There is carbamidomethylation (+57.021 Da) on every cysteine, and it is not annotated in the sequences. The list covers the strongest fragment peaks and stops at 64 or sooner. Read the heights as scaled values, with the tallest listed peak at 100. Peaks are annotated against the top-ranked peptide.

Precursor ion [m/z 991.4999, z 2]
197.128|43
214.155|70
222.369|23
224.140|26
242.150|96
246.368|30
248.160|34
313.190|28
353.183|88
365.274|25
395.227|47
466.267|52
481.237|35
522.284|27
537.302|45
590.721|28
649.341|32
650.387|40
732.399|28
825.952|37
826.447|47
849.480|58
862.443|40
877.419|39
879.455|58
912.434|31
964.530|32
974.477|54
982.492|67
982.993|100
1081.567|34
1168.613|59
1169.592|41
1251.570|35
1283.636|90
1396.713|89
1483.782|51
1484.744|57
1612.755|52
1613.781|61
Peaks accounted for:
y2+	248.160
y3+	395.227
y4+	466.267
y5+	537.302
y6+	650.387
y8+	849.480
y10+	1081.567
y11+	1168.613
y12+	1283.636
y13+	1396.713
b2+	242.150
b2-H2O+	224.140
b3-NH3+	353.183
b4-H2O+	481.237
a2+	214.155
prec-H2O++	982.492
prec-NH3++	982.993
Plausible peptides: {"QLQESLDSTMAQLAAFTK": 0.99}
Modified residues: none
Chemical formula: C85H140N22O30S
Precursor neutral mass: 1980.985 Da
Order taken from the database: Q1-L2, Q3-S5, T9-M10, A11-Q12, T17-K18

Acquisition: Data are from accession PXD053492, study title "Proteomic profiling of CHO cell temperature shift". Derived from Cricetulus griseus. The sample: strain: CHO-K1 (monoclonal antibody producing); material: cells; medium: SFM-II; treatment: temperature shift to 31 °C. Proteolysis was carried out with trypsin. MS instrument: Orbitrap Eclipse | fragmentation: HCD.